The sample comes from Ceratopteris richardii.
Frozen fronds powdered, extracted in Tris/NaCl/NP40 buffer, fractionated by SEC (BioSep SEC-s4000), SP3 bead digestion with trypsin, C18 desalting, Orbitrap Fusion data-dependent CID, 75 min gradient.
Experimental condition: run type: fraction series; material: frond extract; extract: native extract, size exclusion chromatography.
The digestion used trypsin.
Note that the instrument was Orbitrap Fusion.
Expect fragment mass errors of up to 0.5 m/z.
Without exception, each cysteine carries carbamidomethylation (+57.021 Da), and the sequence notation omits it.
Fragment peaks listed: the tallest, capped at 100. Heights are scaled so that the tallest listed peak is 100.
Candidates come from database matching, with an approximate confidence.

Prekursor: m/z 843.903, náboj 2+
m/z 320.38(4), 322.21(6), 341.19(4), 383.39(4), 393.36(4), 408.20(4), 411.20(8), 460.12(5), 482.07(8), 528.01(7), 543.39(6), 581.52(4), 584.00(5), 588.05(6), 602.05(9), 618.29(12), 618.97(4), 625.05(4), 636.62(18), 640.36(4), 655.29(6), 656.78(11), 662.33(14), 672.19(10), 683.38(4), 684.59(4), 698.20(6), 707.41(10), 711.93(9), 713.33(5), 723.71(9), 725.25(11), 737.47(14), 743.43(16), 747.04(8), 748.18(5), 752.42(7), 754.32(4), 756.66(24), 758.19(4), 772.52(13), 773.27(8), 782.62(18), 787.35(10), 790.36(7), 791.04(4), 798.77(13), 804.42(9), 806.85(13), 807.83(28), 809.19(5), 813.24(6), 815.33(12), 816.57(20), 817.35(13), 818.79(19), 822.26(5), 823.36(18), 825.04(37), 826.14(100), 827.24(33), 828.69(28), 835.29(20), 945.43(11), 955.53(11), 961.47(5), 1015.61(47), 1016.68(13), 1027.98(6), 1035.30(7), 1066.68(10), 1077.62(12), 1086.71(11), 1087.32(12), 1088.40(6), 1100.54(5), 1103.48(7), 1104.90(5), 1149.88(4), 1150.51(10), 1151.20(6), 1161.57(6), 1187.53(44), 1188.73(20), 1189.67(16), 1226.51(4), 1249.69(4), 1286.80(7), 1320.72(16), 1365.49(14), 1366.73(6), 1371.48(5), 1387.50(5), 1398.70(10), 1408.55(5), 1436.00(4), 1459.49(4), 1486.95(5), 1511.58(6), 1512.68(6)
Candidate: DPSTVTAADFTSTAFR
Match probability: 0.99
Modified residues: none
Chemical formula: C73H111N19O27
Calculated monoisotopic mass: 1685.7897 Da
Intensity explained: 17%
Bond coverage: 9 of 15
Interpreted peaks: 322.21: y2 | 393.36: y3 | 581.52: y5 | 1015.61: y9 | 1086.71: y10 | 1187.53: y11 | 1286.80: y12 | 672.19: b7 | 743.43: b8 | 1365.49: b14 | 1512.68: b15 | 725.25: b8-H2O | 1016.68: y9 isotope